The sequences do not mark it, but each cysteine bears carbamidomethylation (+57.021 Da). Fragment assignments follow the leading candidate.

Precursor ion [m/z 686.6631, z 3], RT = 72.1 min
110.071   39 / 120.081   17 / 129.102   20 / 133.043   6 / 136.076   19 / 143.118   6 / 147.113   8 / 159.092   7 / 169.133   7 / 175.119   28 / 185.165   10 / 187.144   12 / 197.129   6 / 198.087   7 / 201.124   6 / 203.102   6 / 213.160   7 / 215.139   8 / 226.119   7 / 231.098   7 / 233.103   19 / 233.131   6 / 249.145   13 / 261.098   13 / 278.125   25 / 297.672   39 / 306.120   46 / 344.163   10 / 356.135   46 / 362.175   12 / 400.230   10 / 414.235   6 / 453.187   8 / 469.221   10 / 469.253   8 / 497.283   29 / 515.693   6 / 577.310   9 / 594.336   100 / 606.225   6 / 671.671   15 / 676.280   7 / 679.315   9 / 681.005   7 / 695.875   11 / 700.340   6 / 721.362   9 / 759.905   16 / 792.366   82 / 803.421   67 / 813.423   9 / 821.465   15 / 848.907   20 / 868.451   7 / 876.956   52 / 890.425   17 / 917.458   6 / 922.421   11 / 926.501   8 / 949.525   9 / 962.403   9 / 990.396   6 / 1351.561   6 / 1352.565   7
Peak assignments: y1 (175.119), y3 (400.230), y4 (497.283), y4 2+ (249.145), y5 (594.336), y5 2+ (297.672), y8 (821.465), y10 (949.525), y13 2+ (679.315), y15 2+ (792.366), y16 2+ (848.907), y17 2+ (922.421), b2 (215.139), b3 (362.175), b13 (1351.561), y5-NH3 (577.310), y17-CH4SO 2+ (890.425), b2-H2O (197.129), b3-H2O (344.163), a2 (187.144), internal-PQ (226.119), immonium C(cam) (133.043), b13 M+1 (1352.565)
Candidate peptides:
- LTM[Oxidation]LPECPEGAGGLPPPQR with a sodium ion in place of a proton (+21.982 Da); the site is not settled (high)
Precursor neutral mass: 2056.967 Da

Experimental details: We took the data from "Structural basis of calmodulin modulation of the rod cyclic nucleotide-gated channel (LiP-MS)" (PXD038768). Biological source: Bos taurus. Recorded for this sample: material: rod outer segment membranes. Proteolytic enzyme: trypsin. Measured on Orbitrap Exploris 480 (HCD).